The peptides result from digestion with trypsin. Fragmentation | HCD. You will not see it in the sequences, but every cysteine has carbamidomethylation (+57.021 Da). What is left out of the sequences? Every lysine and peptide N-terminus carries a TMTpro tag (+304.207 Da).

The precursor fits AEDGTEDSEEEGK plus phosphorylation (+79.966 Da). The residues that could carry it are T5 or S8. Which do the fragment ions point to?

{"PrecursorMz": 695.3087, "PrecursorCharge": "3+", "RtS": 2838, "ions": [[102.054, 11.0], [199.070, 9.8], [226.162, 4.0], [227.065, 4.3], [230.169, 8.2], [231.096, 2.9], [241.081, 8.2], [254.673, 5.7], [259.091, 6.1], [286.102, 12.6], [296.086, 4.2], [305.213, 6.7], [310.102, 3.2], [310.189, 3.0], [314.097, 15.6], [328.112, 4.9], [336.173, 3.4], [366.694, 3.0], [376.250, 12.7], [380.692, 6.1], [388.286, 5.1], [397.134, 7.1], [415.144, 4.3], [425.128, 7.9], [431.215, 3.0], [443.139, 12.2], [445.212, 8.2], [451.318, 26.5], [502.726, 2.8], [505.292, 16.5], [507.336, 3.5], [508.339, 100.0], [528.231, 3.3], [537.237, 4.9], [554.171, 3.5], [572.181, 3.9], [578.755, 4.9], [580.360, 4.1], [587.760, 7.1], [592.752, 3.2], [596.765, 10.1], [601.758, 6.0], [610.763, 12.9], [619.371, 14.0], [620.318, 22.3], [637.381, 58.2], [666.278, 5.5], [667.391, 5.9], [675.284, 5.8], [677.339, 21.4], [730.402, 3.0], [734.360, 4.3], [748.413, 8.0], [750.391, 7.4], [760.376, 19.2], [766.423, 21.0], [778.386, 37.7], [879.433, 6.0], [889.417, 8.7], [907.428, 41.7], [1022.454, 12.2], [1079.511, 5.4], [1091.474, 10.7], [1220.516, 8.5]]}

S8, not T5, is consistent with b5+ at 778.386, b6+ at 907.428 and b7+ at 1022.454. With the modification at S8, the peptide reads AEDGTEDS[Phospho]EEEGK.

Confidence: 0.98
Matched peaks: 102.054 = Imm-E; 226.162 = y1++; 231.096 = int TE; 241.081 = int EE-H2O; 254.673 = y2++; 259.091 = int EE; 305.213 = whole tag; 310.189 = y3-H2O++; 376.250 = b1+; 451.318 = y1+; 505.292 = b2+; 508.339 = y2+; 619.371 = y3-H2O+; 620.318 = b3+; 637.381 = y3+; 677.339 = b4+; 748.413 = y4-H2O+; 750.391 = a5+; 760.376 = b5-H2O+; 766.423 = y4+; 778.386 = b5+; 879.433 = a6+; 889.417 = b6-H2O+; 907.428 = b6+; 1022.454 = b7+; 1079.511 = y7-H3PO4+; 1091.474 = b8-H3PO4+; 1220.516 = b9-H3PO4+